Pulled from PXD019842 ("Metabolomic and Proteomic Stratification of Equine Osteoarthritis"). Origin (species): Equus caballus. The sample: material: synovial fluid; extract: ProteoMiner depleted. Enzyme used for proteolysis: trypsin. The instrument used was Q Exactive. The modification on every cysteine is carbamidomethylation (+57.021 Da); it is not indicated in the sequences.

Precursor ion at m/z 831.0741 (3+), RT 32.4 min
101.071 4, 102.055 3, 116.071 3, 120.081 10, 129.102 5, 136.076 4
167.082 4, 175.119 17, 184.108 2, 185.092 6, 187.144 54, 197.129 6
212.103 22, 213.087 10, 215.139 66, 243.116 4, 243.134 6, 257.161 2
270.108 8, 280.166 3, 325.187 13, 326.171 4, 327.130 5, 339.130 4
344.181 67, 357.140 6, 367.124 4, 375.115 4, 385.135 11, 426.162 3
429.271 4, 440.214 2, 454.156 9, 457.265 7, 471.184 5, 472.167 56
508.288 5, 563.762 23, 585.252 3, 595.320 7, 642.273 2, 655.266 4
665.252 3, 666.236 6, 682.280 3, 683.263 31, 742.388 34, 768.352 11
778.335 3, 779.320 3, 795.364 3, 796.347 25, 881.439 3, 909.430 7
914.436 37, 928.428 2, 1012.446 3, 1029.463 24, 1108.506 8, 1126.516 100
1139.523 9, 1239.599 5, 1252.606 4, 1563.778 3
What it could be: {"TLEIPGN(deam)SDPNIIPDGDFSSFVR": "moderate", "TLEIPGNSDPN(deam)IIPDGDFSSFVR": "very weak"}
Too few site-determining ions to place the modification firmly.
Precursor neutral mass: 2490.200 Da
Fragment ions (best match): {"175.119": "y1", "508.288": "y4", "595.320": "y5", "742.388": "y6", "914.436": "y8", "1029.463": "y9", "1126.516": "y10", "563.762": "y10++", "1239.599": "y11", "1563.778": "y14", "215.139": "b2", "344.181": "b3", "457.265": "b4", "928.428": "b9", "1139.523": "b11", "1252.606": "b12", "257.161": "y2-NH3", "1108.506": "y10-H2O", "197.129": "b2-H2O", "326.171": "b3-H2O", "187.144": "a2", "429.271": "a4", "184.108": "internal PN-CO", "185.092": "internal DP-CO", "212.103": "internal PN", "213.087": "internal DP", "243.134": "internal LE", "270.108": "internal PGN(deam)", "325.187": "internal PNI", "327.130": "internal DPN", "357.140": "internal PGN(deam)S", "375.115": "internal GN(deam)SD", "385.135": "internal PDGD", "440.214": "internal DPNI", "472.167": "internal PGN(deam)SD", "102.055": "E immonium", "120.081": "F immonium"}